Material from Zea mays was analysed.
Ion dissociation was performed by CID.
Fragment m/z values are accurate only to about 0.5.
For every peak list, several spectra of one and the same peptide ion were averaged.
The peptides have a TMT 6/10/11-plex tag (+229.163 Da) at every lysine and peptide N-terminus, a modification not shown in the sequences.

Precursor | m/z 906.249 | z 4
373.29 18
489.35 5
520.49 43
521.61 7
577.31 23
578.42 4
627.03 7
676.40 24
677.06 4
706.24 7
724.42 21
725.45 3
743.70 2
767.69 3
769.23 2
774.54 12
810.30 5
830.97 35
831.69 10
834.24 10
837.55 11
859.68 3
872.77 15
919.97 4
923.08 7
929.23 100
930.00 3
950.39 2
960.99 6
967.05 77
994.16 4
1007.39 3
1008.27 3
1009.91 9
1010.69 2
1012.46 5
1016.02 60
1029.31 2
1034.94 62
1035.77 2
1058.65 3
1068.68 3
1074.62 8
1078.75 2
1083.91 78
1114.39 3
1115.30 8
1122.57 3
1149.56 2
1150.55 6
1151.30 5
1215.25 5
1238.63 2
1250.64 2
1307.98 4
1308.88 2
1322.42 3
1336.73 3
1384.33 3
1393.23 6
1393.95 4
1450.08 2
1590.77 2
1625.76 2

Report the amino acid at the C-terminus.
It is arginine (R).

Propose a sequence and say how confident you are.
MGAPPKPDVPVITPQELAEADGILFGFPTR
Confidence in the match: confident

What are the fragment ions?
520.49: y4
830.97: b12^2+
676.40: b9^2+
577.31: y5
724.42: y6
373.29: y3
774.54: b11^2+
837.55: y7
1115.30: b17^2+
521.61: y4 iso1
627.03: b8^2+
1393.23: b23^2+
489.35: b3
1215.25: b19^2+
578.42: y5 iso1
994.16: b15^2+
1058.65: b16^2+
1384.33: b23-H2O^2+
1122.57: y10
1336.73: b22^2+
725.45: y6 iso1
1450.08: b24^2+
1078.75: y20-H2O^2+